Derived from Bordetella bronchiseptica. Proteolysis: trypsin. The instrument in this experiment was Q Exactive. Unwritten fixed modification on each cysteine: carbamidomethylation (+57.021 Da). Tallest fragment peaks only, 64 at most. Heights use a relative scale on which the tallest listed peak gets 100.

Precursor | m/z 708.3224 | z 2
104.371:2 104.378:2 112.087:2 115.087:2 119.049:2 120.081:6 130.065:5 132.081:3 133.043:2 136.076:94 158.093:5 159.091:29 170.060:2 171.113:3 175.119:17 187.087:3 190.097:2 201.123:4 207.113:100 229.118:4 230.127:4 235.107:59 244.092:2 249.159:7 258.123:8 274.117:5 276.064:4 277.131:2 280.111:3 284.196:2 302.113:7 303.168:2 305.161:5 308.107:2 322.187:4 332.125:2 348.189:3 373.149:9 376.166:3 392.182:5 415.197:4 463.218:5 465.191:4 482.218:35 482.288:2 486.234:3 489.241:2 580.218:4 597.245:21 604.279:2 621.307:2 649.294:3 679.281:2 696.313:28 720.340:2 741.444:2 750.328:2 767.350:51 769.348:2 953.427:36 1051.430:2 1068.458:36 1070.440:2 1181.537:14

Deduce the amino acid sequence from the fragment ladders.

In neutral form, the 2+ precursor at m/z 708.3224 has a mass of 1414.630 Da.

y fragments, read from the C-terminus, starting with one water and one proton (19.018):
y1 175.119: +156.101 = R
y2 322.187: +147.068 = F
y3 482.218: +160.031 = C(+57.02)
y4 597.245: +115.027 = D
y5 696.313: +99.068 = V
y6 767.350: +71.037 = A
y7 953.427: +186.077 = W
y8 1068.458: +115.031 = D
y9 1181.537: +113.079 = L/I
Interval from the last y ion to the full peptide (MH+): 234.10 = a gap that may be A + Y, or F + S, or H + P (this step gives no order)

b series, reading in from the N-terminus, initial value a proton (1.007):
b2 235.107: +234.100 = a gap that may be A + Y, or F + S, or H + P (this step gives no order)
b3 348.189: +113.082 = L/I
b4 463.218: +115.029 = D
b5 649.294: +186.076 = W
b6 720.340: +71.046 = A

Sequence with mass gaps: (234.100 Da)LDWAVDCFR. Mass does not tell L from I, so L stands for either.

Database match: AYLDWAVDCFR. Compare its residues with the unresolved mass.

AY weighs 234.100, for the gap of 234.100.
Total: 1414.634 Da calculated, 1414.630 Da from the precursor.

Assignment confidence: 0.99
Ions assigned: 175.119 [y1], 322.187 [y2], 482.218 [y3], 597.245 [y4], 696.313 [y5], 767.350 [y6], 953.427 [y7], 1068.458 [y8], 1181.537 [y9], 235.107 [b2], 348.189 [b3], 463.218 [b4], 649.294 [b5], 720.340 [b6], 158.093 [y1-NH3], 305.161 [y2-NH3], 465.191 [y3-NH3], 580.218 [y4-NH3], 679.281 [y5-NH3], 750.328 [y6-NH3], 1051.430 [y8-NH3], 207.113 [a2], 621.307 [a5], 171.113 [internal AV], 201.123 [internal LD-CO], 229.118 [internal LD], 230.127 [internal WA-CO], 258.123 [internal WA], 274.117 [internal DW-CO], 276.064 [internal DC], 280.111 [internal CF-CO], 302.113 [internal DW], 308.107 [internal CF], 373.149 [internal DWA], 392.182 [internal YLD], 415.197 [internal LDW], 486.234 [internal LDWA], 112.087 [imm R-NH3], 120.081 [imm F], 133.043 [imm C(cam)], 136.076 [imm Y], 159.091 [imm W]